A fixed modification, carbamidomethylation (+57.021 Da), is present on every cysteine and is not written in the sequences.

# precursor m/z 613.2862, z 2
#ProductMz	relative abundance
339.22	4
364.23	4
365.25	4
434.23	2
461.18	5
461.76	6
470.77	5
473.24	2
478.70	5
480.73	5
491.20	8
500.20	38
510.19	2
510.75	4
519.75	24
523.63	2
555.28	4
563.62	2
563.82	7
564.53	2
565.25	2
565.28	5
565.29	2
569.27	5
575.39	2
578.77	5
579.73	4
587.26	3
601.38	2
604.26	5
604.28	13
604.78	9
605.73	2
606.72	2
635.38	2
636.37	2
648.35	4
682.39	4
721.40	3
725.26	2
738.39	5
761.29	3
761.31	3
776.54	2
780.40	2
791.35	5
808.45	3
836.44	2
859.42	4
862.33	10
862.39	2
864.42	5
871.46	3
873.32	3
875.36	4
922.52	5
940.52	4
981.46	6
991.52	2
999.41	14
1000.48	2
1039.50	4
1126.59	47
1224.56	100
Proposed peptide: IIHTGENAY[+79.9663]K
Posterior probability: 0.99
Other possibilities: nothing close
Mods: phosphorylation on Y9
Error: +3.1 ppm
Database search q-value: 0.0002
From protein: Zinc finger protein 724 (ZNF724, A8MTY0)
Residues: 274-283
Protein's organism: Homo sapiens
Order not fixed by the main ion series: G5-N7, Y9-K10
Annotated peaks:
  500.20 y8++
  999.41 y8+
  604.28 p-H2O++
  862.33 y7+
  604.78 p-NH3++
  491.20 y8-H2O++
  461.18 y3+
  364.23 b3+
  761.29 y6+
  836.44 b8+

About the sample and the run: In terms of species, the sample is from Homo sapiens. Sample conditions: strain: HEK293T; material: cell lysate; extract: TiO2 phosphopeptide enrichment. Proteolytic enzyme: trypsin.